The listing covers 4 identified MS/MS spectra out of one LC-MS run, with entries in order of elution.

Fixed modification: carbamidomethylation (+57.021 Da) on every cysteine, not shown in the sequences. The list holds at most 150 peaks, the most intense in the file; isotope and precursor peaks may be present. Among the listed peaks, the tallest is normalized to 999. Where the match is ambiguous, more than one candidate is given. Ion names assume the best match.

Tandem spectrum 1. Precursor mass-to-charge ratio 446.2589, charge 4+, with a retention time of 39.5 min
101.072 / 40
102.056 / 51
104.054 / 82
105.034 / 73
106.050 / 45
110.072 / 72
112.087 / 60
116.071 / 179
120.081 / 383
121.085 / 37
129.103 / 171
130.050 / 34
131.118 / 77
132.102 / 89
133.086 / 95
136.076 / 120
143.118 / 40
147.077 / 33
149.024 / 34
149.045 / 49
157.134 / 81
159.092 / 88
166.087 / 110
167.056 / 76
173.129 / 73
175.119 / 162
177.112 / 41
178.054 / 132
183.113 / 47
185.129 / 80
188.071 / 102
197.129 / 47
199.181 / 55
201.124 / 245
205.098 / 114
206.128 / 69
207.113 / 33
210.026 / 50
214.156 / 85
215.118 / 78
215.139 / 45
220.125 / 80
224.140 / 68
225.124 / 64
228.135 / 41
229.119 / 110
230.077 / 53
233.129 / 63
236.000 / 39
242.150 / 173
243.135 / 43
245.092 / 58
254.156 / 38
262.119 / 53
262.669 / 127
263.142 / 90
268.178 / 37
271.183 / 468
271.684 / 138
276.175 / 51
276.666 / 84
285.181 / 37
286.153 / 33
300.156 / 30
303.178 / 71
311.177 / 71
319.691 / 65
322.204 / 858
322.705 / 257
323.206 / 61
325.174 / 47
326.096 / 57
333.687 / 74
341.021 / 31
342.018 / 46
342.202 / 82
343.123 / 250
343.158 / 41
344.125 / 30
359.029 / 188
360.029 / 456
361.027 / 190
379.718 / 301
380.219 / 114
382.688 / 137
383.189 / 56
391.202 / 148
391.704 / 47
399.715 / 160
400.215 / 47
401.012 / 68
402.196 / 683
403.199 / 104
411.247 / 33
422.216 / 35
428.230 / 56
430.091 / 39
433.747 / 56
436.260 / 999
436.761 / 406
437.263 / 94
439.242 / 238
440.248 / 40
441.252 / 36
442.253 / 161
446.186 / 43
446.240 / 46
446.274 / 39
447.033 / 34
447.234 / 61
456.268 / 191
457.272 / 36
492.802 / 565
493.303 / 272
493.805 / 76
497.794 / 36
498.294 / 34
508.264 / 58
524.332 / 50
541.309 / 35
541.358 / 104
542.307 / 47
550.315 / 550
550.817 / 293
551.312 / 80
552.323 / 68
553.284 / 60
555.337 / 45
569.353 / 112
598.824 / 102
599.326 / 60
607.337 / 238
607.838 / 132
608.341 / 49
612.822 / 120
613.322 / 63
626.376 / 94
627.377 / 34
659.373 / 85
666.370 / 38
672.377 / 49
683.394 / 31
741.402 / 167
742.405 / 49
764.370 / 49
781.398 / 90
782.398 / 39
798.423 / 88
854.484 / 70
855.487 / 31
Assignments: y7^2 at 436.260; y5^2 at 322.204; y8^2 at 492.802; y9^2 at 550.315; y7^2 13C at 436.761; y6^2 at 379.718; y9^2 13C at 550.817; y8^2 13C at 493.303; y5^2 13C at 322.705; internal DI-CO at 201.124; b4-NH3 at 439.242; y10^2 at 607.337; b4 at 456.268; y6-NH3 at 741.402; y1 at 175.119; y3-NH3 at 442.253; b7^2 at 399.715; b7-NH3^2 at 391.202; y10^2 13C at 607.838; y6^2 13C at 380.219; b5 at 569.353; internal DI at 229.119; a5 at 541.358; y10-NH3^2 at 598.824; y7^2 13C2 at 437.263; y5-NH3 at 626.376; b7-NH3 at 781.398; b7 at 798.423; b5-NH3^2 at 276.666; b6^2 at 342.202; internal AI-CO at 157.134; internal AI at 185.129; b4-NH3^2 at 220.125; y8^2 13C2 at 493.805; b6-NH3^2 at 333.687; y2 at 303.178; y7-NH3 at 854.484; b5-NH3 at 552.323; y5^2 13C2 at 323.206; y10-NH3^2 13C at 599.326; Imm-R-NH3 at 112.087; internal ND at 230.077; b5-H2O^2 at 276.175; y6-NH3 13C at 742.405; y10^2 13C2 at 608.341; b7^2 13C at 400.215; b7-NH3^2 13C at 391.704; y4-NH3 at 555.337; y5^3 at 215.139; internal NL at 228.135; b4-NH3 13C at 440.248; Imm-Q at 101.072; b7-NH3 13C at 782.398; b6-NH3 at 666.370; b2-NH3 at 268.178; b5^2 at 285.181; b4 13C at 457.272; y9-H2O^2 at 541.309; y5-NH3 13C at 627.377; y2-NH3 at 286.153; b6 at 683.394; y7-NH3 13C at 855.487; internal LDA at 300.156
Candidate: KRGNLNDILDAIRQR
Confidence: high
Mods: none
Formula: C74H132N28O23
Calculated mass: 1781.0020 Da
Bond coverage: 9 of 14
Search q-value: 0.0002
Source protein: ZZ-type domain-containing protein (BOX15_Mlig024250g1, A0A267FG52)

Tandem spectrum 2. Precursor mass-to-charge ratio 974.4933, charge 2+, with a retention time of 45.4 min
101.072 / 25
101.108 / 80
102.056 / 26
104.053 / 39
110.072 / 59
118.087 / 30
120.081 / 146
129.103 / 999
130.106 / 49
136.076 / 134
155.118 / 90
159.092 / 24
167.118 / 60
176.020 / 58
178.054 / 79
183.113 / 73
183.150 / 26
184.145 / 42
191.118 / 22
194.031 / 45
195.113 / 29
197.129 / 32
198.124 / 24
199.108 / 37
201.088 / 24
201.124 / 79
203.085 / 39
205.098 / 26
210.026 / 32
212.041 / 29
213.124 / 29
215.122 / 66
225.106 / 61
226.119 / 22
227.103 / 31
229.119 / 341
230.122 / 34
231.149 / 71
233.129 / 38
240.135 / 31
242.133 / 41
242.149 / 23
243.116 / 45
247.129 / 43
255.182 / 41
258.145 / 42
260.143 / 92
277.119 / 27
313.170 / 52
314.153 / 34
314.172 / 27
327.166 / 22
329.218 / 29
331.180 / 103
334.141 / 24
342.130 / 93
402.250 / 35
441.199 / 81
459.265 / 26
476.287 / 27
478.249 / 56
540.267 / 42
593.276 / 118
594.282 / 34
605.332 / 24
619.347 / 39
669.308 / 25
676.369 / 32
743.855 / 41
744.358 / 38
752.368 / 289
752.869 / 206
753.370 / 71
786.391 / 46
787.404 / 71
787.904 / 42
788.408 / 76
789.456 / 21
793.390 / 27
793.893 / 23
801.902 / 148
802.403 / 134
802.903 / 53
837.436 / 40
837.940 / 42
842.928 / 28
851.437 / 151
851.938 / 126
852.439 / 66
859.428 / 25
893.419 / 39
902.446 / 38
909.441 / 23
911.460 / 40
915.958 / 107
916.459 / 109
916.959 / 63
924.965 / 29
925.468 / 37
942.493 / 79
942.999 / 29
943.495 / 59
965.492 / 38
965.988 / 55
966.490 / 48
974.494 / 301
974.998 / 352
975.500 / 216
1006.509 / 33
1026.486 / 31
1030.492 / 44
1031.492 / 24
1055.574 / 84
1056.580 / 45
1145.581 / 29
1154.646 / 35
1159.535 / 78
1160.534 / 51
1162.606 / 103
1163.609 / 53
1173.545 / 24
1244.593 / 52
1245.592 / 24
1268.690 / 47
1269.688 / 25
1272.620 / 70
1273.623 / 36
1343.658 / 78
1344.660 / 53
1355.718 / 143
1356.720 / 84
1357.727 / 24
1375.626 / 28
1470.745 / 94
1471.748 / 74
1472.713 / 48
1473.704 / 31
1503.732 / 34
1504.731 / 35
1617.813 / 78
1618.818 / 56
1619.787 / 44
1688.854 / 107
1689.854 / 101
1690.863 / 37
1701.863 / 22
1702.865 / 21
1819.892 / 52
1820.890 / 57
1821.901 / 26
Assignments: precursor^2 13C at 974.998; y2-H2O at 229.119; precursor^2 at 974.494; b13^2 at 752.368; precursor^2 13C2 at 975.500; b13^2 13C at 752.869; b15^2 at 851.437; b14^2 at 801.902; Imm-F at 120.081; y12 at 1355.718; b14^2 13C at 802.403; b15^2 13C at 851.938; b5 at 593.276; b16^2 13C at 916.459; y15 at 1688.854; b16^2 at 915.958; b10 at 1162.606; b3 at 331.180; y15 13C at 1689.854; y13 at 1470.745; internal PED at 342.130; b2 at 260.143; y12 13C at 1356.720; y9 at 1055.574; internal PEDV at 441.199; a1 at 101.108; y8 at 942.493; y14 at 1617.813; y13 13C at 1471.748; b13^2 13C2 at 753.370; b15^2 13C2 at 852.439; b16^2 13C2 at 916.959; y8 13C at 943.495; y16 13C at 1820.890; b4 at 478.249; y14 13C at 1618.818; precursor-NH3^2 at 965.988; b10 13C at 1163.609; b14^2 13C2 at 802.903; y16 at 1819.892; b3-H2O at 313.170; precursor-NH3^2 13C at 966.490; y11 at 1268.690; y7 at 786.391; b2-NH3 at 243.116; y9 13C at 1056.580; y2 at 247.129; internal PEDVV at 540.267; b13-NH3^2 at 743.855; b2-H2O at 242.133; internal MA at 203.085; b8 at 893.419; Imm-M at 104.053; precursor-H2O^2 at 965.492; b13-NH3^2 13C at 744.358; y15 13C2 at 1690.863; internal PE-CO at 199.108; y8-NH3 at 925.468; b13 13C at 1504.731; y10 at 1154.646; b5 13C at 594.282; b13 at 1503.732; y2-H2O 13C at 230.122; b3-NH3 at 314.153; b9 at 1006.509; internal PE at 227.103; y1 at 118.087; b10-NH3 at 1145.581; b15-NH3^2 at 842.928; internal DVV at 314.172; b14-NH3^2 at 793.390; y16 13C2 at 1821.901; Imm-E at 102.056; y11 13C at 1269.688; internal PEDVVE at 669.308; internal AFD at 334.141; y12 13C2 at 1357.727; b14-NH3^2 13C at 793.893; b15 at 1701.863; b15 13C at 1702.865
Candidate: KMAFDSNVLRPEDVVEV
Confidence: fairly high
Mods: none
Formula: C85H138N22O28S
Calculated mass: 1946.9772 Da
Bond coverage: 14 of 16
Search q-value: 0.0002

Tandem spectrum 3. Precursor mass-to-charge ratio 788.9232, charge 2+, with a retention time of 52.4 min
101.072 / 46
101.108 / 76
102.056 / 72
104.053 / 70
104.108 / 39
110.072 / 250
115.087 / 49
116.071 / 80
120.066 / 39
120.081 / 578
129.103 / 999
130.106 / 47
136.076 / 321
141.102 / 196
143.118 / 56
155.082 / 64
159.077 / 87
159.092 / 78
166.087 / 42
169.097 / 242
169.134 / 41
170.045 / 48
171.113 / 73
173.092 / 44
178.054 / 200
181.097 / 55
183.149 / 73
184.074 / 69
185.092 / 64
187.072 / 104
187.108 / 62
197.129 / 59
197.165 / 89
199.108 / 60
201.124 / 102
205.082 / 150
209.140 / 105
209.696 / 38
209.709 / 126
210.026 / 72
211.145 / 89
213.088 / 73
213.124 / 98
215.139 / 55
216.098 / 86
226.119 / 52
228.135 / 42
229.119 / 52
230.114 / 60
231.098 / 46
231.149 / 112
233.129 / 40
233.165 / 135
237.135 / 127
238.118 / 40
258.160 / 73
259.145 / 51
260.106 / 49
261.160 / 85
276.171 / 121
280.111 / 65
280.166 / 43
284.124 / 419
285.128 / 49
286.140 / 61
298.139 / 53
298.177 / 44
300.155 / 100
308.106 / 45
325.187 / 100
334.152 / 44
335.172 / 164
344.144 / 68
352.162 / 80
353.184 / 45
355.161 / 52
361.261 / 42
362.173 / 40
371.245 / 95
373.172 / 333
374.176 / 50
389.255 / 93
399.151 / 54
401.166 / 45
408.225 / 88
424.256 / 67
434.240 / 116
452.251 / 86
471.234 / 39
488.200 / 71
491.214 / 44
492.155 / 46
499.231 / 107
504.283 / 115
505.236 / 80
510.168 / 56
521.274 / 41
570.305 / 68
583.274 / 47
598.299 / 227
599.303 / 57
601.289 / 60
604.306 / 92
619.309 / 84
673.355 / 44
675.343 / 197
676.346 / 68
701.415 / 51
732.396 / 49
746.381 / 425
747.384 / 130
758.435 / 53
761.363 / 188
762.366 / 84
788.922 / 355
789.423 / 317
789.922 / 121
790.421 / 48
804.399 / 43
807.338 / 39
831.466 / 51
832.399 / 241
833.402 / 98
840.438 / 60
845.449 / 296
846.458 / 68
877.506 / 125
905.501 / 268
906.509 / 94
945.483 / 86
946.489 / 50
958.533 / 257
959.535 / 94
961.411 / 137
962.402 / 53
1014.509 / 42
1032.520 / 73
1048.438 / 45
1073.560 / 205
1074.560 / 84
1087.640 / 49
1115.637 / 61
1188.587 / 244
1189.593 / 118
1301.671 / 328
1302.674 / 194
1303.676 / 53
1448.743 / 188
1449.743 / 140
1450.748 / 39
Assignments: Imm-F at 120.081; y8 at 746.381; precursor^2 at 788.922; y13 at 1301.671; precursor^2 13C at 789.423; y9 at 845.449; y10 at 958.533; y12 at 1188.587; y11 at 1073.560; y7 at 675.343; y13 13C at 1302.674; y14 at 1448.743; y14 13C at 1449.743; y8 13C at 747.384; precursor^2 13C2 at 789.922; b2 at 276.171; y12 13C at 1189.593; b4 at 504.283; b3-H2O at 371.245; y10 13C at 959.535; b3 at 389.255; y6 at 604.306; y2-H2O at 159.077; y3-H2O at 216.098; b5 at 619.309; y11 13C at 1074.560; y5 at 505.236; a1 at 101.108; b2-H2O at 258.160; internal LDD at 344.144; y9 13C at 846.458; y7 13C at 676.346; y13 13C2 at 1303.676; b7 at 831.466; b2-NH3 at 259.145; b6 at 732.396; precursor^2 13C3 at 790.421; internal FLDD at 491.214; a3 at 361.261; y14 13C2 at 1450.748
Candidate: KFLDDLVAAVRDGSA
Confidence: high
Mods: none
Formula: C69H113N19O23
Calculated mass: 1575.8257 Da
Bond coverage: 10 of 14
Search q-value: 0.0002

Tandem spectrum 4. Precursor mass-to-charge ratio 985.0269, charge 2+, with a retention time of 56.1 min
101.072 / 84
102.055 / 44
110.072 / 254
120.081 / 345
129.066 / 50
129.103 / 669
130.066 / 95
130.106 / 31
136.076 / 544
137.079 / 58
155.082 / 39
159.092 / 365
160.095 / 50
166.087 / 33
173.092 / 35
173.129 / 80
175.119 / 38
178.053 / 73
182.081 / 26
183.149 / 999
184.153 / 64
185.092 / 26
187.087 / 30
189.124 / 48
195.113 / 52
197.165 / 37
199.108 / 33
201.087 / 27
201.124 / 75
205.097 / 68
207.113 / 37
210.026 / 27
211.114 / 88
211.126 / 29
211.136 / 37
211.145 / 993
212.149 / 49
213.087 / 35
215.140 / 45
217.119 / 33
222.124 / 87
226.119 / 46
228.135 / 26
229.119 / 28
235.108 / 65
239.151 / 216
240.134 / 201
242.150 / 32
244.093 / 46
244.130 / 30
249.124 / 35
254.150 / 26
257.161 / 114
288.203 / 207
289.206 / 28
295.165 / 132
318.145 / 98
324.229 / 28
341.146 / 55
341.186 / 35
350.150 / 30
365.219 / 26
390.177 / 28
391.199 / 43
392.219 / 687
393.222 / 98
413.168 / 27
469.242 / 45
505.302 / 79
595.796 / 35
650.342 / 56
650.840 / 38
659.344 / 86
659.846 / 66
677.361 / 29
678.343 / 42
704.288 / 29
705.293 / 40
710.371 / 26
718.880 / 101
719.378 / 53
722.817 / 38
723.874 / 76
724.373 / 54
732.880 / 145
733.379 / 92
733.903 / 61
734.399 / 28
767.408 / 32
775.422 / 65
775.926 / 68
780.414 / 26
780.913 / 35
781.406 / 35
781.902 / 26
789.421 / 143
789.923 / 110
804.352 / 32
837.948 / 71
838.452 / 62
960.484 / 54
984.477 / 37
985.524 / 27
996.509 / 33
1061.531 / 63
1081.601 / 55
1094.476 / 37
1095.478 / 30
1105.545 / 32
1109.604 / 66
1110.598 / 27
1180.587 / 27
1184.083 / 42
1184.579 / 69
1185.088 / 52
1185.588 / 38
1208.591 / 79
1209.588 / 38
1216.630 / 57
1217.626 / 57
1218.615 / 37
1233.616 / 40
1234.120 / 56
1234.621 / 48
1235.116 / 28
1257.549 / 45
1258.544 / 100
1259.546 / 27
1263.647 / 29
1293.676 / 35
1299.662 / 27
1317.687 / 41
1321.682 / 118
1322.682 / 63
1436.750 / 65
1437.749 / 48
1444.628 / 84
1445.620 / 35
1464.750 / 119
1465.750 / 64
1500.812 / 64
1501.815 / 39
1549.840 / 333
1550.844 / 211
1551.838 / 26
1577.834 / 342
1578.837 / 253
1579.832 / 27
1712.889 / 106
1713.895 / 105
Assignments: y3 at 392.219; Imm-Y at 136.076; Imm-F at 120.081; b13 at 1577.834; a13 at 1549.840; b13 13C at 1578.837; b2-H2O at 239.151; a13 13C at 1550.844; b2-NH3 at 240.134; b12^2 at 732.880; b13^2 at 789.421; y2 at 295.165; b12 at 1464.750; b2 at 257.161; b13^2 13C at 789.923; y14 at 1712.889; y14 13C at 1713.895; y3 13C at 393.222; b12^2 13C at 733.379; b11^2 at 659.344; Imm-Q at 101.072; y4 at 505.302; b12-H2O^2 at 723.874; b14^2 at 837.948; b11^2 13C at 659.846; a12 at 1436.750; y12 at 1500.812; b12 13C at 1465.750; b14^2 13C at 838.452; Imm-Y 13C at 137.079; b10 13C at 1217.626; b10 at 1216.630; b11-H2O^2 at 650.342; internal QPD at 341.146; b12-H2O^2 13C at 724.373; a12 13C at 1437.749; b4 at 469.242; Imm-E at 102.055; b11 at 1317.687; y12 13C at 1501.815; b11-H2O^2 13C at 650.840; b13-NH3^2 at 780.913; internal LPI at 324.229; b13 13C2 at 1579.832; b11-H2O at 1299.662; y1 at 182.081; a13 13C2 at 1551.838; b13-H2O^2 at 780.414
Candidate: KQPDTRITFETFLPIY
Confidence: fairly high
Mods: none
Formula: C93H141N21O26
Calculated mass: 1968.0357 Da
Bond coverage: 8 of 15
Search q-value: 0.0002

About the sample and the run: The sample under study is from Macrostomum lignano. Experimental condition: strain: DV1; material: tail tissue; extract: deglycosylated. The enzyme used for digestion was Lys-N. Instrument used: Q Exactive. Fragmentation used: HCD.